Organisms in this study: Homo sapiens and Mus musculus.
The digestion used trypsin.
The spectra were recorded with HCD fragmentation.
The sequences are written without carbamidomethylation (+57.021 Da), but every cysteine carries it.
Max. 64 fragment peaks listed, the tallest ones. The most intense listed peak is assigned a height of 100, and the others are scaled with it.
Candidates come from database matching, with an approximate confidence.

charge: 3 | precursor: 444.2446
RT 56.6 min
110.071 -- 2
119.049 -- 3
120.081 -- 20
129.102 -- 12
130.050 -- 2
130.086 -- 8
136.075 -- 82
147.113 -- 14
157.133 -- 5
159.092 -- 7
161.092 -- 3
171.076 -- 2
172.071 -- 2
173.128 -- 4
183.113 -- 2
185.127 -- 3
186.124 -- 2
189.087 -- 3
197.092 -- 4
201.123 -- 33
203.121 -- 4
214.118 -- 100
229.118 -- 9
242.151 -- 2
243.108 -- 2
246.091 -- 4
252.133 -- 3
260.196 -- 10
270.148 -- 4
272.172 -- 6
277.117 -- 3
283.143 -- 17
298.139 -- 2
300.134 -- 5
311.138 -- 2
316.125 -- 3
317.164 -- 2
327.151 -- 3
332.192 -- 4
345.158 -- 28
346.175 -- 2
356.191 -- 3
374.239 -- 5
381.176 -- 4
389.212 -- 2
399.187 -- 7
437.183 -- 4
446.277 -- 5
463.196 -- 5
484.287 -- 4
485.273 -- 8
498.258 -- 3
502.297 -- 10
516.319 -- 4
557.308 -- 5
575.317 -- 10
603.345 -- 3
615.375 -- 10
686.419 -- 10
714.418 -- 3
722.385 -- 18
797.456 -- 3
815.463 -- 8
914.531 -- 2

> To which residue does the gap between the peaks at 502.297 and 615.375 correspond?
Observed difference: 113.078. Matching residue: leucine or isoleucine (L/I). Residue mass: 113.084.

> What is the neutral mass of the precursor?
Take the m/z, subtract 1.00728, multiply what remains by 3, and you get 1329.712 Da.

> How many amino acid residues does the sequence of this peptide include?
12 residues.

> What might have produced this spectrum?
DLSTVEALQNLK
Match probability: 0.99

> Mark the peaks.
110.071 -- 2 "n/a"
119.049 -- 3 "n/a"
120.081 -- 20 "n/a"
129.102 -- 12 "y1-H2O"
130.050 -- 2 "n/a"
130.086 -- 8 "y1-NH3"
136.075 -- 82 "n/a"
147.113 -- 14 "y1"
157.133 -- 5 "n/a"
159.092 -- 7 "n/a"
161.092 -- 3 "n/a"
171.076 -- 2 "n/a"
172.071 -- 2 "n/a"
173.128 -- 4 "n/a"
183.113 -- 2 "n/a"
185.127 -- 3 "n/a"
186.124 -- 2 "n/a"
189.087 -- 3 "n/a"
197.092 -- 4 "n/a"
201.123 -- 33 "a2"
203.121 -- 4 "n/a"
214.118 -- 100 "n/a"
229.118 -- 9 "b2"
242.151 -- 2 "n/a"
243.108 -- 2 "n/a"
246.091 -- 4 "n/a"
252.133 -- 3 "n/a"
260.196 -- 10 "y2"
270.148 -- 4 "n/a"
272.172 -- 6 "n/a"
277.117 -- 3 "n/a"
283.143 -- 17 "n/a"
298.139 -- 2 "b3-H2O"
300.134 -- 5 "n/a"
311.138 -- 2 "n/a"
316.125 -- 3 "n/a"
317.164 -- 2 "n/a"
327.151 -- 3 "n/a"
332.192 -- 4 "n/a"
345.158 -- 28 "n/a"
346.175 -- 2 "n/a"
356.191 -- 3 "int. LQN"
374.239 -- 5 "y3"
381.176 -- 4 "n/a"
389.212 -- 2 "n/a"
399.187 -- 7 "b4-H2O"
437.183 -- 4 "n/a"
446.277 -- 5 "n/a"
463.196 -- 5 "n/a"
484.287 -- 4 "y4-H2O"
485.273 -- 8 "y4-NH3"
498.258 -- 3 "b5-H2O"
502.297 -- 10 "y4"
516.319 -- 4 "n/a"
557.308 -- 5 "n/a"
575.317 -- 10 "n/a"
603.345 -- 3 "n/a"
615.375 -- 10 "y5"
686.419 -- 10 "y6"
714.418 -- 3 "n/a"
722.385 -- 18 "n/a"
797.456 -- 3 "y7-H2O"
815.463 -- 8 "y7"
914.531 -- 2 "y8"

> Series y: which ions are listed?
y1, y2, y3, y4, y5, y6, y7 and y8.

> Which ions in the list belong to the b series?
b2.